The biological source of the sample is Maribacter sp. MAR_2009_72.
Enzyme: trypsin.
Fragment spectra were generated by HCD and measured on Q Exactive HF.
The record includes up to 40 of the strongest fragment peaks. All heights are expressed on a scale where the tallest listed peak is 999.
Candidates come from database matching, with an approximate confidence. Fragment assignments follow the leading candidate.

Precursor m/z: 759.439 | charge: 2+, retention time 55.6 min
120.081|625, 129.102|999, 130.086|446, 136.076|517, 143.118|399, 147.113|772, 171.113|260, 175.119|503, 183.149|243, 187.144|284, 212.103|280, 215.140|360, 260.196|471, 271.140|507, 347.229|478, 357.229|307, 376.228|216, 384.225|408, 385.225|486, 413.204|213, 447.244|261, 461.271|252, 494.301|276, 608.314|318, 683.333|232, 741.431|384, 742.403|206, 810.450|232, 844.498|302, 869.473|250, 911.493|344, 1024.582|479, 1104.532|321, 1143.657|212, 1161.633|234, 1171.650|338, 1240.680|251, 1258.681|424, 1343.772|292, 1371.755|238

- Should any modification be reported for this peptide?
  No.

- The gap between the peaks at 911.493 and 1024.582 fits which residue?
  The peaks are 113.089 apart, matching leucine or isoleucine (L/I) with residue mass 113.084.

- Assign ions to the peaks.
  147.11 [y1 +K] | 260.20 [y2 +L] | 347.23 [y3 +S] | 494.30 [y4 +F] | 357.23 [b3 +SRL] | 810.45 [b7] | 911.49 [b8 +T] | 1024.58 [b9 +L] | 1171.65 [b10 +F] | 1258.68 [b11 +S] | 1371.76 [b12 +L] | 129.10 [y1-H2O] | 130.09 [y1-NH3] | 1143.66 [y10-H2O] | 447.24 [b8-H2O²⁺] | 1240.68 [b11-H2O] | 1343.77 [a12] | 187.14 [internal IT-CO] | 215.14 [internal IT] | 120.08 [immonium F]

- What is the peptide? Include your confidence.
  SRLPENITLFSLK (prob. 0.99)

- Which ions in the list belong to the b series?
  b3, b7, b8, b9, b10, b11 and b12.